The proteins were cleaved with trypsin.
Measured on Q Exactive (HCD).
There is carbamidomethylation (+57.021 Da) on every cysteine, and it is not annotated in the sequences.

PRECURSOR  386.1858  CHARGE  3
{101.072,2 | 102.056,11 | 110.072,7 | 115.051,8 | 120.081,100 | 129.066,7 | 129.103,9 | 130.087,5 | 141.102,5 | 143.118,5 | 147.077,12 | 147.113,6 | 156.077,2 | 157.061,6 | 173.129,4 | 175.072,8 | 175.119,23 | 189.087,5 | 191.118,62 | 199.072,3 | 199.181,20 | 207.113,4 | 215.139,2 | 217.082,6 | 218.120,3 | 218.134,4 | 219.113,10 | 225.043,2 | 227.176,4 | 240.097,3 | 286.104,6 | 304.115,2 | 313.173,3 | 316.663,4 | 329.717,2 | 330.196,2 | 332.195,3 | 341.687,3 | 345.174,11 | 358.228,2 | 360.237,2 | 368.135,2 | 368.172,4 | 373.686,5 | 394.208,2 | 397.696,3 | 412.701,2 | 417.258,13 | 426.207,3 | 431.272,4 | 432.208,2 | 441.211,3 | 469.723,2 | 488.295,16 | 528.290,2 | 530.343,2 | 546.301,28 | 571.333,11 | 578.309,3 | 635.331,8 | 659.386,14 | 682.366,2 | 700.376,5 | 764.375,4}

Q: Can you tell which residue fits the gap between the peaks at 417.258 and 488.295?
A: The peaks are 71.037 apart, matching alanine (A) with residue mass 71.037.

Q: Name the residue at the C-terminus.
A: R (arginine).

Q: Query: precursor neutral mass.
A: 1155.536 Da, obtained as 3 × (m/z − 1.00728).

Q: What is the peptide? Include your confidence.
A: {"AFSSEM[+15.9949]AK[+114.0429]R": "secure, 99%"}

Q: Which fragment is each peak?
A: 120.081 (imm F); 191.118 (a(2)); 175.119 (y(1)); 488.295 (y(3)); 417.258 (y(2)); 147.077 (internal SS-CO); 102.056 (imm E); 571.333 (y(4)-CH4SO); 219.113 (b(2)); 175.072 (internal SS); 635.331 (y(4)); 286.104 (internal SSE-H2O); 217.082 (internal SE); 157.061 (internal SS-H2O); 373.686 (y(5)-H2O^2); 700.376 (y(5)-CH4SO); 189.087 (internal SE-CO); 764.375 (y(5)); 199.072 (internal SE-H2O); 426.207 (y(6)^2); 394.208 (y(6)-CH4SO^2); 469.723 (y(7)^2); 304.115 (internal SSE)

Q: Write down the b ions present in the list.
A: b2.

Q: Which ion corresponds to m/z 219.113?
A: m/z 219.113, ion b(2), the first 2 residues (AF), charge 1+.